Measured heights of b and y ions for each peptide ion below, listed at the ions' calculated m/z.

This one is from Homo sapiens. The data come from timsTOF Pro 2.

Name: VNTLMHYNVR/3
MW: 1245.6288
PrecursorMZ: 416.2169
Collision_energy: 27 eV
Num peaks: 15
274.187 35 y_2
276.150 15 y_4^2
344.680 11 y_5^2
388.230 10 y_3
410.200 25 y_6^2
466.742 29 y_7^2
517.266 48 y_8^2
551.294 83 y_4
559.291 25 b_5
574.287 18 y_9^2
688.353 94 y_5
819.393 100 y_6
932.477 7 y_7
973.456 11 b_8
1033.525 9 y_8

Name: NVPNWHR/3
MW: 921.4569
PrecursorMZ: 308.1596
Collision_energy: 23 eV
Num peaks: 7
249.632 35 y_3^2
306.654 30 y_4^2
312.178 19 y_2
355.180 29 y_5^2
498.257 42 y_3
612.300 100 y_4
709.353 23 y_5

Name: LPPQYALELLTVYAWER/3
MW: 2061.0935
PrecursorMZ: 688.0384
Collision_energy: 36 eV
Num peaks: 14
436.255 41 b_4
490.241 50 y_3
519.274 35 y_8^2
561.278 56 y_4
599.319 87 b_5
670.356 31 b_6
724.341 100 y_5
783.440 60 b_7
823.410 19 y_6
912.483 44 b_8
924.457 38 y_7
926.486 27 y_15^2
1025.567 29 b_9
1037.542 6 y_8

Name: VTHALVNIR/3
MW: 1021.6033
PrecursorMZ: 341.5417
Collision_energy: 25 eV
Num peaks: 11
251.161 3 y_4^2
288.203 35 y_2
338.182 36 b_3
402.246 18 y_3
409.219 36 b_4
411.751 31 y_7^2
501.314 26 y_4
522.303 55 b_5
614.398 41 y_5
621.372 25 b_6
685.436 100 y_6

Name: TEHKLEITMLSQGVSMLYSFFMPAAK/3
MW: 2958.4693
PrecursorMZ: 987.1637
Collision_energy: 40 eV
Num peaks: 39
289.187 3 y_3
386.240 60 y_4
517.280 39 y_5
531.260 39 y_9^2
542.279 28 b_9^2
598.821 39 b_10^2
609.336 23 b_5
642.337 46 b_11^2
653.322 27 y_11^2
664.349 66 y_6
706.366 69 b_12^2
734.877 64 b_13^2
738.378 26 b_6
784.411 100 b_14^2
811.417 42 y_7
827.927 60 b_15^2
838.912 29 y_15^2
851.462 27 b_7
882.428 20 y_16^2
893.447 35 b_16^2
898.449 16 y_8
949.989 51 b_17^2
952.510 26 b_8
1031.521 68 b_18^2
1055.015 28 y_19^2
1061.512 16 y_9
1075.037 19 b_19^2
1083.550 18 b_9
1148.571 23 b_20^2
1174.597 42 y_10
1196.634 13 b_10
1222.105 29 b_21^2
1283.666 9 b_11
1287.626 31 b_22^2
1305.637 20 y_11
1336.152 29 b_23^2
1392.669 21 y_12
1411.725 12 b_12
1491.737 7 y_13

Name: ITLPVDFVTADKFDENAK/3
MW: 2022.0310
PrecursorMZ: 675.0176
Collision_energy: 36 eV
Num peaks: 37
215.139 5 b_2
218.150 1 y_2
328.223 3 b_3
332.193 2 y_3
362.169 5 y_6^2
425.276 1 b_4
426.217 2 y_7^2
461.235 11 y_4
483.730 3 y_8^2
519.249 2 y_9^2
524.344 2 b_5
569.772 2 y_10^2
576.262 4 y_5
619.307 4 y_11^2
639.371 1 b_6
692.841 10 y_12^2
723.331 11 y_6
750.354 17 y_13^2
786.440 1 b_7
799.888 13 y_14^2
846.430 1 b_15^2
848.415 100 y_15^2
851.426 9 y_7
904.957 31 y_16^2
938.970 1 b_17^2
955.481 13 y_17^2
966.453 6 y_8
986.556 1 b_9
1037.490 12 y_9
1057.593 1 b_10
1138.537 22 y_10
1172.620 1 b_11
1237.606 5 y_11
1384.674 3 y_12
1499.701 5 y_13
1598.770 1 y_14
1695.822 1 y_15

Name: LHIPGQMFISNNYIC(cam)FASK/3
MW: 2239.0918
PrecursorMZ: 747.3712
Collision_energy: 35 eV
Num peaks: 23
323.687 61 b_6^2
364.234 59 b_3
452.250 81 y_4
462.742 81 b_8^2
501.739 81 y_8^2
518.309 62 b_5
562.800 78 b_10^2
602.277 24 y_10^2
612.281 77 y_5
646.367 77 b_6
676.843 42 b_12^2
725.365 100 y_6
758.374 62 b_13^2
777.408 84 b_7
797.873 7 y_13^2
888.428 55 y_7
890.413 9 y_15^2
924.476 89 b_8
995.482 98 y_17^2
1002.471 34 y_8
1037.560 44 b_9
1116.514 48 y_9
1203.546 48 y_10